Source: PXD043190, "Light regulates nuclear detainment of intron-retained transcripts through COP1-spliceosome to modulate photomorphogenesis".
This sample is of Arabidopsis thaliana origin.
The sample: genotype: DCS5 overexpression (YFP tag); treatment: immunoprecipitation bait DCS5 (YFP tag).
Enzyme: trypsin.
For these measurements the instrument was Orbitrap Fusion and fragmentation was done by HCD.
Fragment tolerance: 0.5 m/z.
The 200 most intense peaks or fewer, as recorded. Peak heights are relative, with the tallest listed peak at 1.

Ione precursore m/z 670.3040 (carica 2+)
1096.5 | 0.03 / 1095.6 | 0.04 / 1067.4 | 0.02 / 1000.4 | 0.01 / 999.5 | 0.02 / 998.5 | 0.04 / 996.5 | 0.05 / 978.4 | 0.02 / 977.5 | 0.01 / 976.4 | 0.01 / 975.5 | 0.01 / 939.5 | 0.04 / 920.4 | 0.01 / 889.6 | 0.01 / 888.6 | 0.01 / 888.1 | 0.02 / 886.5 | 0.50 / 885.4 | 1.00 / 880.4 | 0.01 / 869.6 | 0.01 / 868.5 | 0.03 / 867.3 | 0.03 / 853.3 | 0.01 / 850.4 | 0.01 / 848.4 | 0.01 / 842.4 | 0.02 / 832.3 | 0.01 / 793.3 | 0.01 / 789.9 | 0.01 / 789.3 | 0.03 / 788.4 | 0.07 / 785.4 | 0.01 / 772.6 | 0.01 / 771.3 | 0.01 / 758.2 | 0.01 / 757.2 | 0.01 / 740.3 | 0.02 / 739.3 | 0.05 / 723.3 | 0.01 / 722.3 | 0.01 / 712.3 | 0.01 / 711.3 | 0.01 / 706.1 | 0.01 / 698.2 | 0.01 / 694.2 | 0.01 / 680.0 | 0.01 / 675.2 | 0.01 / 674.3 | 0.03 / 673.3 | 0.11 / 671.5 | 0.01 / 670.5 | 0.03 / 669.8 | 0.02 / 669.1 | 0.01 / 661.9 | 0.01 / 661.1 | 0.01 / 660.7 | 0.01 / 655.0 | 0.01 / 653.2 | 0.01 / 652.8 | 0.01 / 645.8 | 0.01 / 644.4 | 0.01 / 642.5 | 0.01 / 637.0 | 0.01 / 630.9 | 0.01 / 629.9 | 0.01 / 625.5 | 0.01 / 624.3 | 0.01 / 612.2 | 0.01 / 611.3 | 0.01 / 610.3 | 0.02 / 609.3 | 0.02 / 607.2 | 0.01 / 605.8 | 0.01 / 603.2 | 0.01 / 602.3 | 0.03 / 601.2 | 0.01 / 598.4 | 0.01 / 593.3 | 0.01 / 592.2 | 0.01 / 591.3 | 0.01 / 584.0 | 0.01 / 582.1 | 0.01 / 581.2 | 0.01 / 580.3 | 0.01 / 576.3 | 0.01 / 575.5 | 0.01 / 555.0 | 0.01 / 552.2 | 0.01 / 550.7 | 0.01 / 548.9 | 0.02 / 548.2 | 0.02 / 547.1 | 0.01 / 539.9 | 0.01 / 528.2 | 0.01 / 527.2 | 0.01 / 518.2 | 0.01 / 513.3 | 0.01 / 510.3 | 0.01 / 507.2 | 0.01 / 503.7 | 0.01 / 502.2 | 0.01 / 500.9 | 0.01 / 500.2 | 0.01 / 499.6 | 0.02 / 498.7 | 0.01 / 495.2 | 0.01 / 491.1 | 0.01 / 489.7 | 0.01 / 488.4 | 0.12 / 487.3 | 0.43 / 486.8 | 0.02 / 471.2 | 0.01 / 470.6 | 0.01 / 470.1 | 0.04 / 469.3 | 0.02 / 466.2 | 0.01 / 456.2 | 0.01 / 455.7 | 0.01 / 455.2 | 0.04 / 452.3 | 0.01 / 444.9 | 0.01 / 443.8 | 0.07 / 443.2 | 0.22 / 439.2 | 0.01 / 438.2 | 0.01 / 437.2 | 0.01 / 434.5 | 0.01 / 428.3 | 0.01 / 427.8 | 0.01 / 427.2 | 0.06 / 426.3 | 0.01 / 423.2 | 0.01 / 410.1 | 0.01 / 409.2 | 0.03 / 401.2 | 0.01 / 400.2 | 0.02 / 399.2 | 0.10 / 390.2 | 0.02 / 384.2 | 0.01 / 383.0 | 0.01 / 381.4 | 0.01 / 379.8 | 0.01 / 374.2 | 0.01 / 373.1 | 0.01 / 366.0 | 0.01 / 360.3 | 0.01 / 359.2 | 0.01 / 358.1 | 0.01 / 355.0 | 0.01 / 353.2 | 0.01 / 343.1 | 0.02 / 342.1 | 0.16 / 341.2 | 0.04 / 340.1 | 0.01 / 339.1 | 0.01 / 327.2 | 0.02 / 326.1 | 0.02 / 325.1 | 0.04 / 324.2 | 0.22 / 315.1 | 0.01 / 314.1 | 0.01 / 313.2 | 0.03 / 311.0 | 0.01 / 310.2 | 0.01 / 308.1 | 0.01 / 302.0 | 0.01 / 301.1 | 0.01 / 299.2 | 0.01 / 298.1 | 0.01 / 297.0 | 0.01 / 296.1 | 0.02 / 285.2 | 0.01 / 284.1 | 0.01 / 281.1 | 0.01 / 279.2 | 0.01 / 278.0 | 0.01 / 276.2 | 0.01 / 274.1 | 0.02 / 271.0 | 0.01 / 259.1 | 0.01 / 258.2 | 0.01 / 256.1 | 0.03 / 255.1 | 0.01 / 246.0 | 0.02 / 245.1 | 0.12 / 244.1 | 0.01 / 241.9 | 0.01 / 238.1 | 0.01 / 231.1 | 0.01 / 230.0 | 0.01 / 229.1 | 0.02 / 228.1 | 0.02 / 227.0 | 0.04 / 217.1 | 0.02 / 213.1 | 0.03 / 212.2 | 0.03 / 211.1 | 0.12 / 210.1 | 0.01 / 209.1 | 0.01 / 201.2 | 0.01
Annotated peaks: y8 = 885.4 | y8 isotope = 886.5 | y4 = 487.3 | y8^2 = 443.2 | b3-H2O = 324.2 | b3 = 342.1 | y4 isotope = 488.4 | b2 = 245.1 | y6 = 673.3 | y7 = 788.4 | a4 = 427.2 | b4 = 455.2 | y9 = 998.5 | y10 = 1095.6 | b2-H2O = 227.0 | y10 isotope = 1096.5 | y5 = 602.3 | y8-NH3 = 868.5 | y8-H2O = 867.3 | y7 isotope = 789.3 | y6 isotope = 674.3 | y9 isotope = 999.5 | y3 = 390.2 | a2 = 217.1 | y5 isotope = 603.2 | y8-NH3 isotope = 869.6
Top candidate: EDPLPDADPNEK
How sure: 99%
Modified residues: none | Calculated mass: 1338.5939 Da | Mass error: -0.4 ppm | Share of listed intensity explained: 63% | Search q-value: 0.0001 | Order taken from the database: E1-D2, N10-K12